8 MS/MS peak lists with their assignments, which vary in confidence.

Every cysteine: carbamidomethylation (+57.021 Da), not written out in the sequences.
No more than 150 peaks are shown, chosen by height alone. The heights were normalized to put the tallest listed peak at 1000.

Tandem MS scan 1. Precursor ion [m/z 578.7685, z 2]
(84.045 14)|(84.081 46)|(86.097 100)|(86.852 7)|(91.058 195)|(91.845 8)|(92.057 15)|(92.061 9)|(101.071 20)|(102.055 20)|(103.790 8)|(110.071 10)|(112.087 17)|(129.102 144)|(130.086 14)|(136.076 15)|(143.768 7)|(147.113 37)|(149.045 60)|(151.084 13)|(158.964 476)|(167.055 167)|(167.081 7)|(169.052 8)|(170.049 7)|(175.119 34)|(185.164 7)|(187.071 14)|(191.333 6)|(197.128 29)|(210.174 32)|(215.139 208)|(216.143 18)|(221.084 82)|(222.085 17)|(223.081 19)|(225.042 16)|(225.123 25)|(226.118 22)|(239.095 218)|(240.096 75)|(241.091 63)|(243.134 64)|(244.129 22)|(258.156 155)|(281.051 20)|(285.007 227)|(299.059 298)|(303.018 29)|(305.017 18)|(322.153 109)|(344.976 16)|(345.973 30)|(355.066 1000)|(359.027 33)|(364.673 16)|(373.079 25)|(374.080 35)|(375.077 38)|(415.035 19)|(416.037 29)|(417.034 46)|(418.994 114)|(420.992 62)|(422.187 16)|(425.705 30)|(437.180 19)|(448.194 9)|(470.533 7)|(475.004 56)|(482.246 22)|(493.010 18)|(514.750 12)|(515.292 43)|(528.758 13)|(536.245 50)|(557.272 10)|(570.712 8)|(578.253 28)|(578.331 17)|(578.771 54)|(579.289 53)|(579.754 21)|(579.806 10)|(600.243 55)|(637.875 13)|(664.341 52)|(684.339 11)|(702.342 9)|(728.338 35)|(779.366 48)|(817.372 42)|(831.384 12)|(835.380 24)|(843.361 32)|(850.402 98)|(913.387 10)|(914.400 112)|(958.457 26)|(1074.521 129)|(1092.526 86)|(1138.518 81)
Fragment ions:
175.119 → y1
322.153 → y2
437.180 → y3
600.243 → y4
728.338 → y5
364.673 → y5^2
843.361 → y6
422.187 → y6^2
914.400 → y7
243.134 → b2
835.380 → b7
258.156 → y2-64
536.245 → y4-64
664.341 → y5-64
779.366 → y6-64
850.402 → y7-64
225.123 → b2-18
702.342 → b6-18
817.372 → b7-18
102.055 → a1
215.139 → a2
578.771 → precursor^2
84.045 → Imm-E-18
84.081 → Imm-K-17
86.097 → Imm-L/I
112.087 → Imm-R-17
136.076 → Imm-Y
216.143 → a2 isotope
Match: ELADKYDM(+15.99)R
Estimated probability: 0.99
Modified residues: oxidation on M8
Elemental formula: C48H77N13O18S
Protein match: 3-hydroxypropionyl-CoA synthetase (NCAV_1114, A0A2K5ARL3)
Residues: 362-370
Taxon: Candidatus Nitrosocaldus

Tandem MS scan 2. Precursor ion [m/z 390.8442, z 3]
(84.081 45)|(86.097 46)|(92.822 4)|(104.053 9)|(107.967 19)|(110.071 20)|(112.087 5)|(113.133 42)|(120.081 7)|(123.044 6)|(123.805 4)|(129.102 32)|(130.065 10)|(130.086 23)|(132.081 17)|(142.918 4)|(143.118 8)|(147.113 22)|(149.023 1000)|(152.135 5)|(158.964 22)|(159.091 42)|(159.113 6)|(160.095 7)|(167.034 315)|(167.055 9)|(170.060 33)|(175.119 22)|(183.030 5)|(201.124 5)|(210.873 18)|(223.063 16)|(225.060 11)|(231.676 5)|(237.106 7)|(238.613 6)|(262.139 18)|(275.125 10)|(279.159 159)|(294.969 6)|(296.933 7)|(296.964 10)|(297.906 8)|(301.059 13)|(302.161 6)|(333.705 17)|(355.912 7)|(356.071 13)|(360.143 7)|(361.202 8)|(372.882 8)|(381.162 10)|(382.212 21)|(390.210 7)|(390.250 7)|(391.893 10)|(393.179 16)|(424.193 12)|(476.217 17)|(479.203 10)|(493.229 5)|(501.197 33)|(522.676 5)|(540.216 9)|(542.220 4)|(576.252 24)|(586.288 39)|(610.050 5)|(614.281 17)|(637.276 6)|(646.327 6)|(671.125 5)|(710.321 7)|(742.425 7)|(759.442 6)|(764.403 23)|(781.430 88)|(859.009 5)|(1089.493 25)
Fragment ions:
147.113 → y1
262.139 → y2
393.179 → y3
540.216 → y4
710.321 → y6
424.193 → y7^2
129.102 → y1-18
130.086 → y1-17
476.217 → y4-64
646.327 → y6-64
84.081 → Imm-K-17
86.097 → Imm-L/I
104.053 → Imm-M
110.071 → Imm-H
159.091 → Imm-W
160.095 → Imm-W isotope
Match: WHHGIM(+15.99)MDK
Estimated probability: 0.75
Could also be: WHHGIMM(+15.99)DK - 0.10
Protein match: Peptide/opine/nickel ABC uptake transporter, substrate-binding protein (NCAV_0776, A0A2K5AQR5)
Residues: 484-492
Taxon: Candidatus Nitrosocaldus

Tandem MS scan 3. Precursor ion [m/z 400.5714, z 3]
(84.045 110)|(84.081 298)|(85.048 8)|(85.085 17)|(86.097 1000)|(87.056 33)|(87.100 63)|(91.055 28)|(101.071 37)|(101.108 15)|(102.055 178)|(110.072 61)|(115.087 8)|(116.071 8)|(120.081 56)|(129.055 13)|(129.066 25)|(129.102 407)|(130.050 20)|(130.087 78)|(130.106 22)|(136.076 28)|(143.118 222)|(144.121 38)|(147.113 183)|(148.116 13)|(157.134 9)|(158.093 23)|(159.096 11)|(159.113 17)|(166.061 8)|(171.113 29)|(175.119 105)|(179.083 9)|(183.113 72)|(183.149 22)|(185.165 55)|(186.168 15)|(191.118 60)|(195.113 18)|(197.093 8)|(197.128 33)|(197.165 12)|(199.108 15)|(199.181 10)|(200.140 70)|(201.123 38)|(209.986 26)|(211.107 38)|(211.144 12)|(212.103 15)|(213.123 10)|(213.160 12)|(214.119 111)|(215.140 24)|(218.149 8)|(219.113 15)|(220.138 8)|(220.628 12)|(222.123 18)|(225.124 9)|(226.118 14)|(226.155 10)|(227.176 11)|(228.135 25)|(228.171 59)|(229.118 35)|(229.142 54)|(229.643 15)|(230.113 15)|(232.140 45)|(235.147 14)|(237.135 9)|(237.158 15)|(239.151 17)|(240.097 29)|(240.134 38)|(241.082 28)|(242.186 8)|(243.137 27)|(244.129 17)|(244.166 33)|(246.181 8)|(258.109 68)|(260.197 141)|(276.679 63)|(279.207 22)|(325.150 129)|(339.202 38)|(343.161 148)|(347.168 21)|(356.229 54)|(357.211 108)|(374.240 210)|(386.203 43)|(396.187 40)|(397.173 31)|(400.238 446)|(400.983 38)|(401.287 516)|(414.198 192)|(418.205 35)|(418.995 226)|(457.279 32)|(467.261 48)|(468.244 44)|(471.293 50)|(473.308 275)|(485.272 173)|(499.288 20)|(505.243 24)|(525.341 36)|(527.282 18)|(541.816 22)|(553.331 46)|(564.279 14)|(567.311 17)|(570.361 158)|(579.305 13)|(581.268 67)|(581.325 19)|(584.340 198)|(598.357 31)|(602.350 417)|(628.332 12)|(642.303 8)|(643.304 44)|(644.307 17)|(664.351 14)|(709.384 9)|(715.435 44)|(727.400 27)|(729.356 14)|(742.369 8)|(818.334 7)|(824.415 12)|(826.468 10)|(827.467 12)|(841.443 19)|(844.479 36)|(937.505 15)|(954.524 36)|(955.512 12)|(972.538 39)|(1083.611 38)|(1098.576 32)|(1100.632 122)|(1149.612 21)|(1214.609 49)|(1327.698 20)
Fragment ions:
147.113 → y1
260.197 → y2
374.240 → y3
473.308 → y4
237.158 → y4^2
602.350 → y5
715.435 → y6
844.479 → y7
972.538 → y8
1100.632 → y9
228.171 → b2
356.229 → b3
485.272 → b4
243.137 → b4^2
598.357 → b5
727.400 → b6
826.468 → b7
129.102 → y1-18
130.087 → y1-17
242.186 → y2-18
357.211 → y3-17
584.340 → y5-18
954.524 → y8-18
955.512 → y8-17
1083.611 → y9-17
541.816 → y9-18^2
211.144 → b2-17
339.202 → b3-17
467.261 → b4-18
468.244 → b4-17
581.325 → b5-17
709.384 → b6-18
457.279 → a4
570.361 → a5
200.140 → NI-28 internal
201.123 → EV-28 internal
211.107 → EV-18 internal
214.119 → VN internal
228.135 → NI internal
229.118 → EV internal
230.113 → QE-28 internal
240.097 → QE-18 internal
258.109 → QE internal
325.150 → EVN-18 internal
343.161 → EVN internal
386.203 → KQE internal
499.288 → KQEI internal
84.045 → Imm-E-18
84.081 → Imm-K-17
86.097 → Imm-L/I
87.056 → Imm-N
101.071 → Imm-Q
101.108 → Imm-K
102.055 → Imm-E
85.048 → Imm-E-18 isotope
85.085 → Imm-K-17 isotope
87.100 → Imm-L/I isotope
130.106 → y1-18 isotope
148.116 → y1 isotope
Match: VKQEIEVNIK
Estimated probability: 0.99
Modified residues: none
Elemental formula: C53H94N14O17
Protein match: Fe-S oxidoreductase (NCAV_0726, A0A2K5AQL7)
Residues: 300-309
Taxon: Candidatus Nitrosocaldus

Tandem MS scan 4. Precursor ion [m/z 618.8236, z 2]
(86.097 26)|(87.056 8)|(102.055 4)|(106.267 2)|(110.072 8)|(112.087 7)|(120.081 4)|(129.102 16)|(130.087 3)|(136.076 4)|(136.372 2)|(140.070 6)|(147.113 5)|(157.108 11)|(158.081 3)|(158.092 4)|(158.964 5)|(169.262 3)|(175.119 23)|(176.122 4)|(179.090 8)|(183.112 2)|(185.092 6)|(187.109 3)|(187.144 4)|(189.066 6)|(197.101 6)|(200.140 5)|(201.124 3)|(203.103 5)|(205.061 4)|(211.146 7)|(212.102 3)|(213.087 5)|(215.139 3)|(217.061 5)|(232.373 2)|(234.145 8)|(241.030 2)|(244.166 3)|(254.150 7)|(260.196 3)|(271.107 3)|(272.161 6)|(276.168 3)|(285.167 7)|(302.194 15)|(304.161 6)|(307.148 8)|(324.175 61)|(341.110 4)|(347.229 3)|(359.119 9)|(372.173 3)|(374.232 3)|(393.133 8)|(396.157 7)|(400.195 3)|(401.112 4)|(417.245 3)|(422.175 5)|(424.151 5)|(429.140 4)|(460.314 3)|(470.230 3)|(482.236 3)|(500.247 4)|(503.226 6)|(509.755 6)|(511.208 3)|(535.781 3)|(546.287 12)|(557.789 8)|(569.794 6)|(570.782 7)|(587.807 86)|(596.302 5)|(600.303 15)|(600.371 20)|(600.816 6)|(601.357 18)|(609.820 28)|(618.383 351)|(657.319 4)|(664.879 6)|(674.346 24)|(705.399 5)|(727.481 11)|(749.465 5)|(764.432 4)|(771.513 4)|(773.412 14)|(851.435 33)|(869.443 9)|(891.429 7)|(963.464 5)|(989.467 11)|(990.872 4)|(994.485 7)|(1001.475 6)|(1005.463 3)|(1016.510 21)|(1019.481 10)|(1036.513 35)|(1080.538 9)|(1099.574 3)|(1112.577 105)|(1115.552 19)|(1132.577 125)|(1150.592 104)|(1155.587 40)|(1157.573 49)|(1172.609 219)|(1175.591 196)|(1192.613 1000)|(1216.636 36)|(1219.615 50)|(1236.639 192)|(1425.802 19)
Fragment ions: no assignments
Match: no confident match

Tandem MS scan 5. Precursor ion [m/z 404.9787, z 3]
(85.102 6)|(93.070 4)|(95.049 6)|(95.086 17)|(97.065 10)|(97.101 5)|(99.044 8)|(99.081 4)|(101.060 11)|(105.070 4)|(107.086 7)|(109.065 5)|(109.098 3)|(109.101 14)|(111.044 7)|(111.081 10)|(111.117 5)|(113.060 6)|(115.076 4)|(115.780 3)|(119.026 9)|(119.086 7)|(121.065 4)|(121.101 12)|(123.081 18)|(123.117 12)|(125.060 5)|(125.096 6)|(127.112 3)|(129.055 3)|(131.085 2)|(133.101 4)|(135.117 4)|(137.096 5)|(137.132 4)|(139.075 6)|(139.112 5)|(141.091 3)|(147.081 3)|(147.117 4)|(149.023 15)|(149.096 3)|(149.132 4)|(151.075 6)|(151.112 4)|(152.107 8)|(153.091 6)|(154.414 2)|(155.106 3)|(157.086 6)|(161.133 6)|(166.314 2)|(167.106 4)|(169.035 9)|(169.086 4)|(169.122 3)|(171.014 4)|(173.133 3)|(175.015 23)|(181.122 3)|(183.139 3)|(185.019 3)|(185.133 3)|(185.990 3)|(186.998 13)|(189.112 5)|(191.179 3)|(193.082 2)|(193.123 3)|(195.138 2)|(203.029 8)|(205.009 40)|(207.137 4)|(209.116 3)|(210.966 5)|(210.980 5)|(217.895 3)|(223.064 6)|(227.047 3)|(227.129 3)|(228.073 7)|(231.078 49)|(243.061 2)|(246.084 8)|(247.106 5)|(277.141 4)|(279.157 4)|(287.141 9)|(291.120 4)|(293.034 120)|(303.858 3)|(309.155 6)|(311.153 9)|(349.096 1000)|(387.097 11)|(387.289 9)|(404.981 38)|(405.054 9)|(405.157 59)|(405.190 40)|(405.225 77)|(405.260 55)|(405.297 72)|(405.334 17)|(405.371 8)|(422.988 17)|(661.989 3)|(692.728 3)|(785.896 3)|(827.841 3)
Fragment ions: no assignments
Match: not identified

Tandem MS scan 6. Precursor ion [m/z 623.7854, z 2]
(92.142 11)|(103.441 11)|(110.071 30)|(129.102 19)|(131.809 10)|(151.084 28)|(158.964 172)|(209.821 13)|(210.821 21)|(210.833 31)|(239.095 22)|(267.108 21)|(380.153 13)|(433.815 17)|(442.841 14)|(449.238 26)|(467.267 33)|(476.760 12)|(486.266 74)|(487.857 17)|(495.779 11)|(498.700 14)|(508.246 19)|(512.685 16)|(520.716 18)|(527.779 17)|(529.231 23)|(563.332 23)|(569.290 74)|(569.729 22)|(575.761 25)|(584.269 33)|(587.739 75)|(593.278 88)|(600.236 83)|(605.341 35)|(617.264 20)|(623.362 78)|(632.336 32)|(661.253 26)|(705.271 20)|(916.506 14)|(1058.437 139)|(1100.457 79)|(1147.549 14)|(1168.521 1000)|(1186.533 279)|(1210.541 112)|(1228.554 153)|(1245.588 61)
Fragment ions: no assignments
Match: unassigned

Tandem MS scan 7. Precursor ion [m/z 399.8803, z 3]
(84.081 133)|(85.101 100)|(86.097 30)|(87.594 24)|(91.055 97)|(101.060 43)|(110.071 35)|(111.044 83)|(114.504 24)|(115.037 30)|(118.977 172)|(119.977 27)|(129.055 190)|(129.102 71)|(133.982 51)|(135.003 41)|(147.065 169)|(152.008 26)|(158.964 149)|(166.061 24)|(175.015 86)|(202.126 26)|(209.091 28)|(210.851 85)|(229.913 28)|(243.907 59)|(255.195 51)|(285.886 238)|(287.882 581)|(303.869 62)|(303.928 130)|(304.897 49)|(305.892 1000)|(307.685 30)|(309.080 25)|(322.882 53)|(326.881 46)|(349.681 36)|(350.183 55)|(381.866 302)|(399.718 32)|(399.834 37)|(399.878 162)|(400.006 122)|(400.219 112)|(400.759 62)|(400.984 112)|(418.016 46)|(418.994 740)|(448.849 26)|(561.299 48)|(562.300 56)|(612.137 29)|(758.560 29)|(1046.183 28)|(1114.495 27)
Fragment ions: no assignments
Match: none found

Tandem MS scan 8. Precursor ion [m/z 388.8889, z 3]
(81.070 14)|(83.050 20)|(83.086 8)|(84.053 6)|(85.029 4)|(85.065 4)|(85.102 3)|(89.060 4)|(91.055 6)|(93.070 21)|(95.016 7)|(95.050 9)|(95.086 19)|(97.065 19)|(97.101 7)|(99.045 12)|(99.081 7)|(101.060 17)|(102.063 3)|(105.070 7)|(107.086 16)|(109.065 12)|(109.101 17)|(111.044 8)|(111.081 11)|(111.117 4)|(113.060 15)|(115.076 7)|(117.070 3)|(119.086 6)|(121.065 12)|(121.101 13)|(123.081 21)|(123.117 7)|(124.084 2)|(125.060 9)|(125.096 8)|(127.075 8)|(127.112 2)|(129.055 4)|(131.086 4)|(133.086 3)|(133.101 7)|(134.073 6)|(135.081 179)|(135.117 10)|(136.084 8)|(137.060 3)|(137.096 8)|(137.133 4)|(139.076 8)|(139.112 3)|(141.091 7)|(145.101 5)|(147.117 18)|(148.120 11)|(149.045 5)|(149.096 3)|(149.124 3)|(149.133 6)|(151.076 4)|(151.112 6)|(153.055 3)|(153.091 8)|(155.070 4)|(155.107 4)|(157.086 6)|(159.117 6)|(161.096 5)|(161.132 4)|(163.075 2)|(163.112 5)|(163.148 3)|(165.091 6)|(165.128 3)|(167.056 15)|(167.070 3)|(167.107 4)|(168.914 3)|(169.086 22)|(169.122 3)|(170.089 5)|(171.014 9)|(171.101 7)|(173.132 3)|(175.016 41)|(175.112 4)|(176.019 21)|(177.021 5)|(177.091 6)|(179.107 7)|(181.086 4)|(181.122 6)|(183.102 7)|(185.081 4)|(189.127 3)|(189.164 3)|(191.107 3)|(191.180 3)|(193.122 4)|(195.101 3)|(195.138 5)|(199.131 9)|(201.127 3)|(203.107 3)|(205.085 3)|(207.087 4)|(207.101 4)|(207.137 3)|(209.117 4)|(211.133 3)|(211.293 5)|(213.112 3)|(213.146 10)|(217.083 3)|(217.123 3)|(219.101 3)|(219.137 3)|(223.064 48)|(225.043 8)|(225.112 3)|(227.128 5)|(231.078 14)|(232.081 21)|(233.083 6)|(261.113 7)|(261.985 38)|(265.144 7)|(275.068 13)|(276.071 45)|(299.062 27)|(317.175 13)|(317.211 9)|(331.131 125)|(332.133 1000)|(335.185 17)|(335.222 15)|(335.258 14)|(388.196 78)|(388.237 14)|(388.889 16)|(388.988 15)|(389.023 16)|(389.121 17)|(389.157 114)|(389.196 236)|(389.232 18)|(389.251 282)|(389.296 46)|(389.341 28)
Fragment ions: no assignments
Match: unassigned

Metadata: The biological source of the sample is Candidatus Nitrosocaldus cavascurensis. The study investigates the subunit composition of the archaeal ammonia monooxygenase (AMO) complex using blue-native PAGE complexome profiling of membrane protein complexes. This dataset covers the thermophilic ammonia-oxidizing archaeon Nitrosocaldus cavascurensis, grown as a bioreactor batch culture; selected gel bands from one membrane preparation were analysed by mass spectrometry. The proteins had been digested by trypsin. Mass spectrometer: Q Exactive HF. Peaks come from MaxQuant's processed lists, in which most multiply charged fragments are given as 1+.